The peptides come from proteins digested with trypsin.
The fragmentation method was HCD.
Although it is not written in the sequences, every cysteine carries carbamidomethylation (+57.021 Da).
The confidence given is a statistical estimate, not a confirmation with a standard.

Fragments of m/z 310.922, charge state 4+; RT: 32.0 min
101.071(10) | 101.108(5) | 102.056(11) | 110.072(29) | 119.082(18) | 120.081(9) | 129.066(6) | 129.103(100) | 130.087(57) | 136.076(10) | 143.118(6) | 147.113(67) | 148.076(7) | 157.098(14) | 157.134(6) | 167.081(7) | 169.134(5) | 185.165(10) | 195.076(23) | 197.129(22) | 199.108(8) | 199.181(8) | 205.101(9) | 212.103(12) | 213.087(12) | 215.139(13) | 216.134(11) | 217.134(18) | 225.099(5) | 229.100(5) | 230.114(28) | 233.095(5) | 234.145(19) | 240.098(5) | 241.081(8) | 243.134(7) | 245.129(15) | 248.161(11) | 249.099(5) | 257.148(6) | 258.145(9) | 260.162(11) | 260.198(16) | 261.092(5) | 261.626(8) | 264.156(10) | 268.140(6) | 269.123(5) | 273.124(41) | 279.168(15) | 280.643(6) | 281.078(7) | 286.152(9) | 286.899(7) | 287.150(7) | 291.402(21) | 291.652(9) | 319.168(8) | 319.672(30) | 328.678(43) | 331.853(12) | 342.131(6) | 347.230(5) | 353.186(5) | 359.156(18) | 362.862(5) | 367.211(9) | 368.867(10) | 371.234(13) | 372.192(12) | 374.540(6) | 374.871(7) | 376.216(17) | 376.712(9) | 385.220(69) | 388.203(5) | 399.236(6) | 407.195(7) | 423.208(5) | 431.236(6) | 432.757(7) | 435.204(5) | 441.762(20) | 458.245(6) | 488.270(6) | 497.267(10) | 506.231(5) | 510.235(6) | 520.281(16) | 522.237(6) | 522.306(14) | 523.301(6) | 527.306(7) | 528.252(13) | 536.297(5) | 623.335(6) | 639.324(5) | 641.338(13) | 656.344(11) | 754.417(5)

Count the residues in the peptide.
10 amino acid residues.

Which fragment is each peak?
y1 +K 147.11
y2 +S 234.15
y4 +RH 527.31
y4++ 264.16
y5 +E 656.34
y5++ 328.68
y6++ +L 385.22
y6+++ 257.15
y7++ +L 441.76
b2 +TQ 230.11
b3 +E 359.16
y1-H2O 129.10
y1-NH3 130.09
y2-H2O 216.13
y5-NH3 639.32
y5-H2O++ 319.67
y6-H2O++ 376.22
y7-H2O++ 432.76
b2-H2O 212.10
b2-NH3 213.09
b3-NH3 342.13
int. LER 399.24
int. ERH 423.21
int. LERH 536.30
immonium Q 101.07
immonium K 101.11
immonium E 102.06
immonium H 110.07

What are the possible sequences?
TQELLERHSK (high, 99%)